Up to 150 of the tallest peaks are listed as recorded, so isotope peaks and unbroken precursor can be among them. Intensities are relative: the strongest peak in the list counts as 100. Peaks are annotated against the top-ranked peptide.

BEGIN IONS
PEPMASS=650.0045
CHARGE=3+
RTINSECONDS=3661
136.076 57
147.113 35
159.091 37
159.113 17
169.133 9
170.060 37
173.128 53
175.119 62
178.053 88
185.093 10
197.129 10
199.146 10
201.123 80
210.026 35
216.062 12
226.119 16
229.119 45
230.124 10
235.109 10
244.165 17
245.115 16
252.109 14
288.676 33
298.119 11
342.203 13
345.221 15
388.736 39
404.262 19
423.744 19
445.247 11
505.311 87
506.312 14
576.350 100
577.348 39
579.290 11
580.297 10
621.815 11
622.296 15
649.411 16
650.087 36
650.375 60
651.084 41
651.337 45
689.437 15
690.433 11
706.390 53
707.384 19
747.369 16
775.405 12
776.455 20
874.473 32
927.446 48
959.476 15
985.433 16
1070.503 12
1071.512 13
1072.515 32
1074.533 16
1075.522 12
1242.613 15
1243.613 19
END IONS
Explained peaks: 175.12 -> y1 | 404.26 -> y3 | 505.31 -> y4 | 576.35 -> y5 | 288.68 -> y5 2+ | 689.44 -> y6 | 345.22 -> y6 2+ | 776.46 -> y7 | 388.74 -> y7 2+ | 927.45 -> y8 | 1074.53 -> y9 | 1242.61 -> y11 | 621.82 -> y11 2+ | 747.37 -> y13 2+ | 229.12 -> b2 | 342.20 -> b3 | 706.39 -> b6 | 874.47 -> b8 | 201.12 -> a2 | 252.11 -> HN internal | 230.12 -> b2 isotope | 506.31 -> y4 isotope | 577.35 -> y5 isotope | 1243.61 -> y11 isotope
Sequence: VELLHNPAFC[Trioxidation]SLATTKR
Match probability: 90%
Alternative assignments: none
Modifications: trioxidation on C10
Precursor mass error: +1.7 ppm
Intensity explained: 48%
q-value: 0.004
From protein: Complement C3 (C3, P01024)
Position in protein: 864-880
Precursor neutral mass: 1946.992 Da
Order not shown by the fragments: V1-E2, H5-N6, P7-A8, T15-K16

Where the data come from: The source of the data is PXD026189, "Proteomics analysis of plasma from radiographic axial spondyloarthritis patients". Sampled organism(s): Homo sapiens. The sample: material: depleted plasma; time: baseline; treatment: none (pre-treatment); clinical group: axial spondyloarthritis, responder. Proteins were digested with trypsin. Instrument used: Q Exactive HF.